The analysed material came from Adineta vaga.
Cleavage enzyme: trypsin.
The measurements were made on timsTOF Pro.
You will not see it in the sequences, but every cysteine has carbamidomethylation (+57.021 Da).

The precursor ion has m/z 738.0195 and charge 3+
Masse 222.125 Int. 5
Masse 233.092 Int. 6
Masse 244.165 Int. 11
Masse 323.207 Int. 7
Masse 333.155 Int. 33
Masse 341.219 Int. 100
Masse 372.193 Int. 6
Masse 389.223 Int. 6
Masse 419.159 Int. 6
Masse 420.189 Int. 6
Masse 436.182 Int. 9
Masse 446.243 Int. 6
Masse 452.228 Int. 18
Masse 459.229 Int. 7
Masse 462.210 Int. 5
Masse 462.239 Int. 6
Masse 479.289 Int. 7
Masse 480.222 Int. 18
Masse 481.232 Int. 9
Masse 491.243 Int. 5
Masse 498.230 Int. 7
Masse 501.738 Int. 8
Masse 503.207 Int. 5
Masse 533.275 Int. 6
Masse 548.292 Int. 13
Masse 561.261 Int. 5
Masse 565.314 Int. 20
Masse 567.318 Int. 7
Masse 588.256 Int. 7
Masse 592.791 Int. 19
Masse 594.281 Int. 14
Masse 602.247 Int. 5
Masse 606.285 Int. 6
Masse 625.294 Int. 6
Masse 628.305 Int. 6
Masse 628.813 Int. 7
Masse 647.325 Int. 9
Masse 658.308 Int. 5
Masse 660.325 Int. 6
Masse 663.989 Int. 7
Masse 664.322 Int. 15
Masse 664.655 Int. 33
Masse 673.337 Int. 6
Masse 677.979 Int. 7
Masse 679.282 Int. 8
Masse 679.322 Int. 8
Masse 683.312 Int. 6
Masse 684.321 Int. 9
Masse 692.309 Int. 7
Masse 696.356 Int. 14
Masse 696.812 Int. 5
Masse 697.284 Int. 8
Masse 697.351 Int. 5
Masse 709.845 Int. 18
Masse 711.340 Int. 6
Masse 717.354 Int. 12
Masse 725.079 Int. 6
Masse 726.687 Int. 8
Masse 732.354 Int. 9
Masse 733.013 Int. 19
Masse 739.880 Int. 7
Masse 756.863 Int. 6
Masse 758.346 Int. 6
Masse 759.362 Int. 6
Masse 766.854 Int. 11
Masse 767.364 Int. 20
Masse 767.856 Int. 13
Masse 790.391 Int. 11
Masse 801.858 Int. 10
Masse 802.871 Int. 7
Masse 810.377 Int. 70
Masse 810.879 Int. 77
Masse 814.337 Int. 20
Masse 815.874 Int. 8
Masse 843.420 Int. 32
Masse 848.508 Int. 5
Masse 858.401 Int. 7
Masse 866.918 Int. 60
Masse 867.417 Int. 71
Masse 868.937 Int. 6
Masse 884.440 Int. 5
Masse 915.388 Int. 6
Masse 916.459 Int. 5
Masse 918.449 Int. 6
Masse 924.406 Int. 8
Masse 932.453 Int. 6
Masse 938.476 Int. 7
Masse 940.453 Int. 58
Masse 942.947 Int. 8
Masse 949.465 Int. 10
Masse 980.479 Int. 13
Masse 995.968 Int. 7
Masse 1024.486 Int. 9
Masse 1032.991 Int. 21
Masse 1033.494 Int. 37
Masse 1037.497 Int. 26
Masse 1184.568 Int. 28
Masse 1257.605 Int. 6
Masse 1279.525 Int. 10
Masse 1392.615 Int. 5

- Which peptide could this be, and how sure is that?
  1. FGQFLSNYAFGHFMSHPPK	near certain, 99%

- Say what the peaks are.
  244.17 (y2); 323.21 (y3-H2O); 333.16 (b3); 341.22 (y3); 436.18 (int SNYA); 446.24 (int GQFL); 452.23 (a4); 462.21 (b4-H2O); 480.22 (b4); 503.21 (int HFMS); 565.31 (y5); 592.79 (y10^2+); 628.31 (y11^2+); 628.81 (y11^2+ 13C); 679.32 (y6-NH3); 696.36 (y6); 709.85 (y12^2+); 732.35 (p-NH3^3+); 758.35 (y13-NH3^2+); 766.85 (y13^2+); 801.86 (y14-NH3^2+); 810.38 (y14^2+); 810.88 (y14^2+ 13C); 815.87 (b14-NH3^2+); 843.42 (y7); 858.40 (y15-NH3^2+); 866.92 (y15^2+); 867.42 (y15^2+ 13C); 940.45 (y16^2+); 980.48 (y8); 995.97 (y17-NH3^2+); 1032.99 (y18^2+); 1033.49 (y18^2+ 13C); 1037.50 (y9); 1184.57 (y10)